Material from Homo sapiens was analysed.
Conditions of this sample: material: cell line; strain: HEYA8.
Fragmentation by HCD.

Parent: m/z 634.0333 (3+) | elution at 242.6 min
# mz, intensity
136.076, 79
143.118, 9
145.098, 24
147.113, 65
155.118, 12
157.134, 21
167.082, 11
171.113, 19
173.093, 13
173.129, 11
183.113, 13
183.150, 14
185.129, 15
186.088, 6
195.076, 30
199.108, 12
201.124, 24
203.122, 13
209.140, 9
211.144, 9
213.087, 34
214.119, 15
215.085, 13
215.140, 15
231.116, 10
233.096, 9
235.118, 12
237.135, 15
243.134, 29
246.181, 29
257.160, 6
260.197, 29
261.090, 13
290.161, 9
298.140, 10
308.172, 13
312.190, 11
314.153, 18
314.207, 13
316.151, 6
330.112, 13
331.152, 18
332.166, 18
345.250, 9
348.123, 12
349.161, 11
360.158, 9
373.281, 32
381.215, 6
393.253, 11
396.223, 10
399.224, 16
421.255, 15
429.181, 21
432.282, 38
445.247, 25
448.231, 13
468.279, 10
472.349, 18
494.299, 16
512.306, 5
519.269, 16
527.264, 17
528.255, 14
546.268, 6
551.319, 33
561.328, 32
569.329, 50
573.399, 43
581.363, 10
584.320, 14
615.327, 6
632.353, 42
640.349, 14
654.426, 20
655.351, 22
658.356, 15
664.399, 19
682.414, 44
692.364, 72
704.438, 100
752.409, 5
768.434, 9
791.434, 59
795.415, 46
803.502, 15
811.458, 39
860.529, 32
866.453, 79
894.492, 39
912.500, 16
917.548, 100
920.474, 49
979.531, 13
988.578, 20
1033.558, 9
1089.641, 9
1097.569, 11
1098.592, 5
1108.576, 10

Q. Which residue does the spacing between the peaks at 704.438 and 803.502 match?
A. Gap of 99.064 observed, consistent with residue mass 99.068 for valine (V).

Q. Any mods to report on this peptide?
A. No, there is none to report.

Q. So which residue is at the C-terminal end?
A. Residue: lysine (K).

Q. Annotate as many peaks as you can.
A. y6 704.44, y9 917.55, y1 147.11, b6 569.33, b7 682.41, y5 573.40, b8 811.46, b9-H2O 894.49, b6-H2O 551.32, y3 373.28, y8 860.53, y2 260.20, internal MTVL 445.25, y10 988.58, b7-H2O 664.40, a2 171.11, internal VMT 332.17, internal VMT-H2O 314.15, y4 472.35, b4 399.22, b5-H2O 494.30, b9 912.50, internal GGV 214.12, y7 803.50, internal LSL 314.21, b2 199.11, b3 312.19, b12 1097.57, y7-H2O²⁺ 393.25, internal PLSLG 468.28, internal PLSLGI 581.36, y11 1089.64, b4-H2O 381.22, internal AGG 186.09, b5 512.31

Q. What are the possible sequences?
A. TPLSLGIETAGGVMTVLIK
Conf.: high
Competing matches: -
Likely also present: NPHVALYALEVMESVVK (3+, m/z 633.67): y2 246.18, y3 345.25, b3 349.16, y4 432.28, b4 448.23, b5 519.27, y5 561.33, b6 632.35, y6 692.36, y7 791.43, b7 795.42, b8 866.45, y8 920.47, b9 979.53, y9 1033.56, b10 1108.58